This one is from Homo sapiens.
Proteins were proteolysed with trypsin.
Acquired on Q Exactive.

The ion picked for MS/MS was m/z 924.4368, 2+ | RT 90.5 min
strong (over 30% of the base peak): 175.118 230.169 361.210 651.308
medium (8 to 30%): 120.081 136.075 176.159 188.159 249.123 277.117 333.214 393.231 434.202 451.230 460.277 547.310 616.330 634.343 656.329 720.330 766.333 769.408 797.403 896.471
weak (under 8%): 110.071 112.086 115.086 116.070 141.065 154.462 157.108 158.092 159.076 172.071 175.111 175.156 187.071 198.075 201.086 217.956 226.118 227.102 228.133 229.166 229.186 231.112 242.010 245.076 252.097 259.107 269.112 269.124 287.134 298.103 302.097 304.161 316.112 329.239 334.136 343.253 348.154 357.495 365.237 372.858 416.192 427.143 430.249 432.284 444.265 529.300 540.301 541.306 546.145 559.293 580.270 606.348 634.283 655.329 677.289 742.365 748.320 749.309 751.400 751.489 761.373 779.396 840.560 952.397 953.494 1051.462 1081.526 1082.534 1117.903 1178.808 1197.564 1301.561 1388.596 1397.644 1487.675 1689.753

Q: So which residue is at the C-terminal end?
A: Arginine (R).

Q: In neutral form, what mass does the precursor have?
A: 1846.859 Da, where the mass equals 2 times (m/z − 1.00728).

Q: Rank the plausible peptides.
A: [TMT6plex]-MVSSYVGEN[Deamidated]AEFER (99%)

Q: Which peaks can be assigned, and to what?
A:
175.118	y1 +R
304.161	y2 +E
451.230	y3 +F
580.270	y4 +E
651.308	y5 +A
766.333	y6 +N[Deamidated]
952.397	y8 +GE
1051.462	y9 +V
1301.561	y11 +SY
1388.596	y12 +S
361.210	b1 +[TMT6plex]-M
460.277	b2 +V
547.310	b3 +S
634.343	b4 +S
797.403	b5 +Y
896.471	b6 +V
953.494	b7 +G
1082.534	b8 +E
1197.564	b9 +N[Deamidated]
1397.644	b11 +AE
157.108	y1-H2O
158.092	y1-NH3
287.134	y2-NH3
434.202	y3-NH3
634.283	y5-NH3
748.320	y6-H2O
749.309	y6-NH3
529.300	b3-H2O
616.330	b4-H2O
779.396	b5-H2O
333.214	a1
432.284	a2
606.348	a4
769.408	a5
159.076	internal GE-CO
187.071	internal GE
201.086	internal AE
245.076	internal EN[Deamidated]
249.123	internal EF-CO
259.107	internal EF-H2O
277.117	internal EF
298.103	internal EN[Deamidated]A-H2O
302.097	internal GEN[Deamidated]
316.112	internal EN[Deamidated]A
348.154	internal AEF
112.086	R-NH3 immonium
120.081	F immonium
136.075	Y immonium
230.169	tag ion

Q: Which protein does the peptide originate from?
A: Succinyl-CoA:3-ketoacid coenzyme A transferase 1, mitochondrial (OXCT1, P55809), residues 111 to 124.